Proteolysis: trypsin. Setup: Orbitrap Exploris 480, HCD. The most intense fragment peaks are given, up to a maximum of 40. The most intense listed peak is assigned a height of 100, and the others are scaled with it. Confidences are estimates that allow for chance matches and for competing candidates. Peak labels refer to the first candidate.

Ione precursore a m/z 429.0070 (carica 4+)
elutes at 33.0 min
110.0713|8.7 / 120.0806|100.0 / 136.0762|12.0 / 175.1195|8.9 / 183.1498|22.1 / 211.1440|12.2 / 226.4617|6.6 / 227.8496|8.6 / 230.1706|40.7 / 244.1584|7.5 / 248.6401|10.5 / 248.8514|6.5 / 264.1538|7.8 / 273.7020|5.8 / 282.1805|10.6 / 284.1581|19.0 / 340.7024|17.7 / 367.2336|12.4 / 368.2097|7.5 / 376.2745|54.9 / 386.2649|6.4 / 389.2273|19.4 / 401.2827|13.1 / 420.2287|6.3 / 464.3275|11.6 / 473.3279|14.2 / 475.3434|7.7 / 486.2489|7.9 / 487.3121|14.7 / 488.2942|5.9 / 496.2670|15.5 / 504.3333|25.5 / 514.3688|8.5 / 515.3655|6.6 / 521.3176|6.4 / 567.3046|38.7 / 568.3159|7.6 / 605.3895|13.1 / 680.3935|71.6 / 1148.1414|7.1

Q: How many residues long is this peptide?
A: It contains 11 residues.

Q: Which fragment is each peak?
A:
376.2745 → y1
504.3333 → y2
605.3895 → y3
367.2336 → b1
496.2670 → b2
248.6401 → b2 2+
567.3046 → b3
284.1581 → b3 2+
680.3935 → b4
340.7024 → b4 2+
389.2273 → b5 2+
487.3121 → y2-NH3
244.1584 → y2-NH3 2+
368.2097 → y4-NH3 2+
183.1498 → int LP-CO
211.1440 → int LP
282.1805 → int ALP
110.0713 → immonium H
120.0806 → immonium F
230.1706 → intact tag

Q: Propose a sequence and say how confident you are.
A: [TMT6plex]-HEALPLAFTQK[TMT6plex] (confidence 99%)

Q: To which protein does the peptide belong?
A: Immunoglobulin alpha-2 heavy chain (P0DOX2), residues 419 to 429 (not unique: other genes encoding it, 2).

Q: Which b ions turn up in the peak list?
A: b1, b2, b3, b4 and b5.